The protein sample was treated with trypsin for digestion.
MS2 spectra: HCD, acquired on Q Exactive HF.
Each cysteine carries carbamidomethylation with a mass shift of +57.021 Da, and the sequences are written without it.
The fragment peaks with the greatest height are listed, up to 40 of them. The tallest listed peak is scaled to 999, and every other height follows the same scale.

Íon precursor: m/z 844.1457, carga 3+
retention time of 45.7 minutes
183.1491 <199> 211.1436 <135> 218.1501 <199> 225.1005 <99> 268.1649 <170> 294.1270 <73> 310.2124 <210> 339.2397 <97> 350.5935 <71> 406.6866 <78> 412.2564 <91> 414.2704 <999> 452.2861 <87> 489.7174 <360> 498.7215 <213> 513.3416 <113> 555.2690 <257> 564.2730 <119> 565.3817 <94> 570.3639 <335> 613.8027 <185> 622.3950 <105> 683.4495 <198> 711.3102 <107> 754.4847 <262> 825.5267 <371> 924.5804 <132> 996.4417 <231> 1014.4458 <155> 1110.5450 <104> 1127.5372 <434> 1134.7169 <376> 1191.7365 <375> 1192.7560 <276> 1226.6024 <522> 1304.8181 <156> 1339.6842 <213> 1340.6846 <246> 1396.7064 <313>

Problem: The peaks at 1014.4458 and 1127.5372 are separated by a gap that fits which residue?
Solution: A residue mass of 113.0841, that of leucine or isoleucine (L/I), matches the observed gap of 113.0914.

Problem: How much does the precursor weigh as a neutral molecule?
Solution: Subtract 1.00728 from the m/z and multiply the result by 3: 2529.415 Da.

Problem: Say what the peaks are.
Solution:
y2 +AK 218.1501
y4 +PV 414.2704
y5 +V 513.3416
y6 +G 570.3639
y7 +L 683.4495
y8 +A 754.4847
y9 +A 825.5267
y10 +V 924.5804
y12 +PL 1134.7169
y13 +G 1191.7365
y14 +L 1304.8181
b2 +HS 225.1005
b8 711.3102
b9²⁺ +T 406.6866
b11 +TT 1014.4458
b12 +L 1127.5372
b12²⁺ 564.2730
b13 +V 1226.6024
b13²⁺ 613.8027
b14 +L 1339.6842
b15 +G 1396.7064
b11-H2O 996.4417
b11-H2O²⁺ 498.7215
b12-H2O²⁺ 555.2690
PL-CO internal 183.1491
PL internal 211.1436
LGP internal 268.1649
PLV internal 310.2124
PLVAA internal 452.2861
b14 iso1 1340.6846

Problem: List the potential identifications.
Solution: HSTGGVGDTTTLVLGPLVAALGVPVAK
Chance of being right: 99%

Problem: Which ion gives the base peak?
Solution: Peak m/z 414.2704 -> y4: the last 4 residues (PVAK), charge 1+.

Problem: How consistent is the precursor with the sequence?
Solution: The computed m/z is 844.1462; the error is therefore -0.5 ppm.